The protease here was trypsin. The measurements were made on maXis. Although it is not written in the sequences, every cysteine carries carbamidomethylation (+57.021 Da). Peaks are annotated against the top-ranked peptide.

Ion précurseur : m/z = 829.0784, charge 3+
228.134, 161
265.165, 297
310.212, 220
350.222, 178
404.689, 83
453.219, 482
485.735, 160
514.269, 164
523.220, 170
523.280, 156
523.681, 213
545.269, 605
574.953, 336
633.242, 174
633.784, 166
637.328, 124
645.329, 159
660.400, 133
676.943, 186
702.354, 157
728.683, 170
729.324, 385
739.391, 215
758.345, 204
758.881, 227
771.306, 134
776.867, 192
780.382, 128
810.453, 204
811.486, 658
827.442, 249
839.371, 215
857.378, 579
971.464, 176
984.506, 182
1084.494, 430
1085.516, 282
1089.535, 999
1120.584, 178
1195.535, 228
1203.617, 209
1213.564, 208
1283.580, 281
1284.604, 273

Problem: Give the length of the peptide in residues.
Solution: Peptide length = 20 residues.

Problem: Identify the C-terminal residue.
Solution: R = arginine.

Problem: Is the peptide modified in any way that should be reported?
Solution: Yes, report oxidation on M6.

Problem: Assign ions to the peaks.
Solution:
228.134,internal NI
453.219,b7 2+
485.735,y7 2+
514.269,b4
545.269,b9 2+
633.784,y10-NH3 2+
637.328,b11 2+
729.324,y5
758.345,b6
839.371,y6-H2O
857.378,y6
1084.494,y8
1089.535,b9
1195.535,y9-NH3
1283.580,y10

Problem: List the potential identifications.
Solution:
* LRDEPM[Oxidation]FLALAQNIQDYFER (prob. 99%)

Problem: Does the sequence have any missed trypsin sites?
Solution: Missed cleavage count: 1; located after R2.

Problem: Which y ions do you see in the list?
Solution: y5, y6, y7, y8 and y10.

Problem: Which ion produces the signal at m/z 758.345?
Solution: mz=758.345; ion=b6; description=the first 6 residues (LRDEPM), charge 1+

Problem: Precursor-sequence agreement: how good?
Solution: The computed m/z is 829.0775; the error is therefore +1.1 ppm.